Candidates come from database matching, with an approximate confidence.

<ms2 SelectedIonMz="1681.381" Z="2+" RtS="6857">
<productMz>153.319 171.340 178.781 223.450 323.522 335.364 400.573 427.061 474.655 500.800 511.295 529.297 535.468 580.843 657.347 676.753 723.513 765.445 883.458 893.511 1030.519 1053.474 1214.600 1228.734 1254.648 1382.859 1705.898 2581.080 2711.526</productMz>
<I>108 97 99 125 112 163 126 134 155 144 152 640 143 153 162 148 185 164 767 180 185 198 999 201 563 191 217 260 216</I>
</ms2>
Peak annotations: {"y5": 529.297, "y6 +Q": 657.347, "y8 +PE": 883.458, "y9 +F": 1030.519, "y11 +PS": 1214.600, "b12": 1254.648, "y5-H2O": 511.295}
ID: SHHPPQGTVTVLPALGLPMTLPSFPEQPVGEK [low, 60%]

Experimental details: The sample was obtained from Salmo salar. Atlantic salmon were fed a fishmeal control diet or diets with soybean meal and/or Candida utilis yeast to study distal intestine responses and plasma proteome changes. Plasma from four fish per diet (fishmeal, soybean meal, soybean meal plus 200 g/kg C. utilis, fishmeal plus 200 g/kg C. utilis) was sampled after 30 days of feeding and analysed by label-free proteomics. Conditions of this sample: material: blood plasma. Proteins were subjected to digestion with trypsin. Note that the instrument was Q Exactive.